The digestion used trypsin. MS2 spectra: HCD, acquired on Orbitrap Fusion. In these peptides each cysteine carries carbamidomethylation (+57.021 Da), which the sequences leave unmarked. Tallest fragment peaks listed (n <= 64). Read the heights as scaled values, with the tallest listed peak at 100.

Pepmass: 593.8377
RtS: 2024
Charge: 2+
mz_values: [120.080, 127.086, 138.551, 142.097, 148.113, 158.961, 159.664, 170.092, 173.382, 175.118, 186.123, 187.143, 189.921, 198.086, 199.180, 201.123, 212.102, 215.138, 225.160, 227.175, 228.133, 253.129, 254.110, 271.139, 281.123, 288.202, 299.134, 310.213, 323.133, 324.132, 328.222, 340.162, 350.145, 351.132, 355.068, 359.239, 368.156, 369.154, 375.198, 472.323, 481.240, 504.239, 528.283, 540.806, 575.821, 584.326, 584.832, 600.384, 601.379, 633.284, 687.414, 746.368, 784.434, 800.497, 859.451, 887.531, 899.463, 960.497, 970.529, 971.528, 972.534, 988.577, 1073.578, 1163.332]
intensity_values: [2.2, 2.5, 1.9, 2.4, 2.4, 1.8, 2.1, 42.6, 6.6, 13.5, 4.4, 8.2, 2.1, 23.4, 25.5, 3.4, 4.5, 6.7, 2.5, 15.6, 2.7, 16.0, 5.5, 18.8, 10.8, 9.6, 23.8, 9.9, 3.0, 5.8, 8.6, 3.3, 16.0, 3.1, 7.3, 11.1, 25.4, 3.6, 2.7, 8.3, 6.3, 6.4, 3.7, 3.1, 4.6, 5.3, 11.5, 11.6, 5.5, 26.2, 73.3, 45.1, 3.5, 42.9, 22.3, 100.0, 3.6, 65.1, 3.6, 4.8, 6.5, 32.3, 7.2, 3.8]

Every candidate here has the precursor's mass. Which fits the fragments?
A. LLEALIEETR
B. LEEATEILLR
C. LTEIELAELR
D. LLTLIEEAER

(D)

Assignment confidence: 0.99
Marked peaks: 175.12: y1 | 375.20: y3 | 504.24: y4 | 633.28: y5 | 746.37: y6 | 859.45: y7 | 960.50: y8 | 1073.58: y9 | 227.18: b2 | 328.22: b3 | 528.28: y9-H2O(2+) | 310.21: b3-H2O | 199.18: a2 | 584.83: precursor-H2O(2+)